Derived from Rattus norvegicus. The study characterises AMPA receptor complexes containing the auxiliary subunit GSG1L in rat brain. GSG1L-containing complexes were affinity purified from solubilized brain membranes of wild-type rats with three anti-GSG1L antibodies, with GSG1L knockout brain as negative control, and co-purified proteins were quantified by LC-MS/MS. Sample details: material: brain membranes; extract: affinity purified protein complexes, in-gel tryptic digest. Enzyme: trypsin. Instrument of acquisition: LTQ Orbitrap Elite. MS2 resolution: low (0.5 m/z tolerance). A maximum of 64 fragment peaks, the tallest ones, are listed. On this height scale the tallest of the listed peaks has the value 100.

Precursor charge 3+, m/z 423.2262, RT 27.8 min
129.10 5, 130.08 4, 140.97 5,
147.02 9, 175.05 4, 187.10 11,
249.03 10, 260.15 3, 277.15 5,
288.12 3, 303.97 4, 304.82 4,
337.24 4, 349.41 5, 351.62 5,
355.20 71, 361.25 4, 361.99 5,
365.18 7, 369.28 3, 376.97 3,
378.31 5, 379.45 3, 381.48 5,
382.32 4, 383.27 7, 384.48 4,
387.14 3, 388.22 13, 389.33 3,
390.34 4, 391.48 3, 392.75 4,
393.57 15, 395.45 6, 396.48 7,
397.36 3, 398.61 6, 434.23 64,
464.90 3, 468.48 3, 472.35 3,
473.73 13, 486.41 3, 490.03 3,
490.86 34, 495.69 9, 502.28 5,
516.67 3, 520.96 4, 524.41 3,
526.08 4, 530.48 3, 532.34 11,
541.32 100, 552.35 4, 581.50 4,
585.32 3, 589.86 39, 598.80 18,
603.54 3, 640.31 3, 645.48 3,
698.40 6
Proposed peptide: ADTIAK[Formyl]NELHK 90%
PTMs: formylation on K6
Chemical formula: C54H90N16O19
Backbone bonds with an ion: 7 of 10
Protein: Septin-11 (Septin11, B3GNI6)
Protein positions: 185-195
Measured neutral mass: 1266.657 Da
Order taken from the database: N7-H10
Peaks accounted for:
| m/z | ion |
|---|---|
| 541.32 | y9++ |
| 434.23 | y7++ |
| 589.86 | y10-H2O++ |
| 490.86 | y8++ |
| 598.80 | y10++ |
| 532.34 | y9-H2O++ |
| 187.10 | b2 |
| 147.02 | y1 |
| 288.12 | b3 |
| 472.35 | b5 |
| 640.31 | y5 |